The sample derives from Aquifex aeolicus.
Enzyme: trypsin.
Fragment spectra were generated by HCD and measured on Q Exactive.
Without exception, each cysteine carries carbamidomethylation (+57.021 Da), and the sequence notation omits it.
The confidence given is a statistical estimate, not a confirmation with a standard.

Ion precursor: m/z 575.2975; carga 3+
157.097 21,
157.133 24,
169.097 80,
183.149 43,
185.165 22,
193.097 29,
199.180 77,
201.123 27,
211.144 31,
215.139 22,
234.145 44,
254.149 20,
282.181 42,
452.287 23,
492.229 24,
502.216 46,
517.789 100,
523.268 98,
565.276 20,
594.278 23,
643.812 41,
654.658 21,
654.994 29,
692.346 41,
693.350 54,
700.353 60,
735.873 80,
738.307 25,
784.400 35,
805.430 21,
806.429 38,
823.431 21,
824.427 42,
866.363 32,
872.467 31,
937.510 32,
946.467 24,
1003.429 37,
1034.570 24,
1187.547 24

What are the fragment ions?
| m/z | ion |
|---|---|
| 157.097 | b2 |
| 254.149 | b3 |
| 282.181 | internal-PAL |
| 452.287 | internal-PALVA |
| 502.216 | y9²⁺ |
| 523.268 | y15³⁺ |
| 594.278 | y11²⁺ |
| 643.812 | y12²⁺ |
| 700.353 | y13²⁺ |
| 735.873 | y14²⁺ |
| 738.307 | y7 |
| 784.400 | y15²⁺ |
| 866.363 | y8 |
| 1003.429 | y9 |
| 1187.547 | y11 |

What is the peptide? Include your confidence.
{"GVPALVAIHQDASGTCK": "99%"}